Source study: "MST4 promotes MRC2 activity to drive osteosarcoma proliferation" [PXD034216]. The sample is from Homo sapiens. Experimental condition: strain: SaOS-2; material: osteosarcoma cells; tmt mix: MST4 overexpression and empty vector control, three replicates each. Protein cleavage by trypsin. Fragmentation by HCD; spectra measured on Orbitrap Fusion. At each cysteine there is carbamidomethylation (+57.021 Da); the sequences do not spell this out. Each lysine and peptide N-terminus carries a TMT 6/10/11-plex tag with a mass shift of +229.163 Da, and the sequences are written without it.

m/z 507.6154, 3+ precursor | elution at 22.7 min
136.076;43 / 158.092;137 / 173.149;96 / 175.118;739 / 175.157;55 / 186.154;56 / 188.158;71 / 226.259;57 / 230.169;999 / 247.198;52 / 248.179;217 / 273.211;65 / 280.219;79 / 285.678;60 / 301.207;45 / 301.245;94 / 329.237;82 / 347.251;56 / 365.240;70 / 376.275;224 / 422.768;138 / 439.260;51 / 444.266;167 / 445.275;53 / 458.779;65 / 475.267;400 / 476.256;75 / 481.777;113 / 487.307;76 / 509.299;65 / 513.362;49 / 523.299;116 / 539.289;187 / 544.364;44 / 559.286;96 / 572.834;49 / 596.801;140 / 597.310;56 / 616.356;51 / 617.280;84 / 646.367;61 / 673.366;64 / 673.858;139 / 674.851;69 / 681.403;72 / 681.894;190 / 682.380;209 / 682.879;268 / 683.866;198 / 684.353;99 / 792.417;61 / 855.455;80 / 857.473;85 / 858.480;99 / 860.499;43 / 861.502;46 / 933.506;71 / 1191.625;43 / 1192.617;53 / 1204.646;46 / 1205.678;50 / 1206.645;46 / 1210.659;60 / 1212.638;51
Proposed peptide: VN[Deamidated]DKEVSDR
Confidence: 99%
Alternatives: none in contention
Monoisotopic mass: 1519.8248 Da
Matched intensity: 43%
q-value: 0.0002
Taxon: Homo sapiens
Stretches of unproven order: none
Peak identities: [(158.092, "y1-17"), (175.118, "y1"), (230.169, "whole tag"), (301.245, "a1"), (329.237, "b1"), (444.266, "b2"), (458.779, "b4^2"), (481.777, "y6^2"), (523.299, "b5^2"), (539.289, "y7^2"), (559.286, "b3"), (572.834, "b6^2"), (596.801, "y8^2"), (616.356, "b7^2"), (673.858, "b8^2"), (1192.617, "y8")]